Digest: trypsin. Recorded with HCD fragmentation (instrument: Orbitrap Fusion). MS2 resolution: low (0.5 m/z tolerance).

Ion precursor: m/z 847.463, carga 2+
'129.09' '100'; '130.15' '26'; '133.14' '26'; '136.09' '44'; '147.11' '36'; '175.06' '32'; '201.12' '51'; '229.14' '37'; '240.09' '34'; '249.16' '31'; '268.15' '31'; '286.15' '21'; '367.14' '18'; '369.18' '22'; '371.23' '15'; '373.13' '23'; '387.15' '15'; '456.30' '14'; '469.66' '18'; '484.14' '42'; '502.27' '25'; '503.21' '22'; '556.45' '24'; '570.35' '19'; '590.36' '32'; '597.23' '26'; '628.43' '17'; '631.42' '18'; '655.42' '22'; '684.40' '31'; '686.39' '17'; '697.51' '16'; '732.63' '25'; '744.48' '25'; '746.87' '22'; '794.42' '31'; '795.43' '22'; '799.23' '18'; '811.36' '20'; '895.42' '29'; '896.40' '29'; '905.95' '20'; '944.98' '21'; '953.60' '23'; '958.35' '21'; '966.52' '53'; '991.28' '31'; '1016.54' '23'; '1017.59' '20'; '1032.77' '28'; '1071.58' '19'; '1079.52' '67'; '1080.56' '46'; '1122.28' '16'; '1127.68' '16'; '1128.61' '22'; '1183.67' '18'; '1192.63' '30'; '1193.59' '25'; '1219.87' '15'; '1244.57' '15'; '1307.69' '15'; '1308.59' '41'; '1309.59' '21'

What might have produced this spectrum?
DLDGTILATGFPFKAK
How sure: near certain, 98%

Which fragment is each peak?
y1+: 147.11
y5+: 590.36
y7+: 794.42
y8+: 895.42
y9+: 966.52
y10+: 1079.52
y11+: 1192.63
b2+: 229.14
b5+: 502.27
y1-H2O+: 129.09
b5-H2O+: 484.14
b6-H2O+: 597.23
b12-H2O+: 1183.67
a2+: 201.12
a4+: 373.13
y10+ isotope: 1080.56
y11+ isotope: 1193.59

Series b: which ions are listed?
b2 and b5.

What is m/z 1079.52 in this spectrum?
m/z 1079.52 represents y10+, namely the last 10 residues (LATGFPFKAK), charge 1+.